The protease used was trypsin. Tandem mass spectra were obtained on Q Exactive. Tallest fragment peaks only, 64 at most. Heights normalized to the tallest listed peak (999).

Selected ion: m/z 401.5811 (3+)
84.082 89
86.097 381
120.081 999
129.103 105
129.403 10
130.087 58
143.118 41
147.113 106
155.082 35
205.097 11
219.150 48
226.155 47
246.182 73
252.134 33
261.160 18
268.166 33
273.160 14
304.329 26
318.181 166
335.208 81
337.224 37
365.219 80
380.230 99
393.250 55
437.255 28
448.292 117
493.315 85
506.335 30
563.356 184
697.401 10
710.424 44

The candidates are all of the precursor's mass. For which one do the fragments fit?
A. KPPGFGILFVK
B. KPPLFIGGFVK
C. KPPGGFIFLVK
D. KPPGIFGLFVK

Answer: D

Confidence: 0.99
Assigned peaks: 84.082 = imm K-NH3; 86.097 = imm L/I; 120.081 = imm F; 129.103 = y1-H2O; 130.087 = y1-NH3; 147.113 = y1; 155.082 = int. PG; 205.097 = int. FG; 226.155 = b2; 246.182 = y2; 252.134 = int. PPG; 261.160 = int. IF; 268.166 = int. PGI; 318.181 = int. GIF; 365.219 = int. PPGI; 380.230 = b4; 393.250 = y3; 493.315 = b5; 506.335 = y4; 563.356 = y5; 697.401 = b7; 710.424 = y6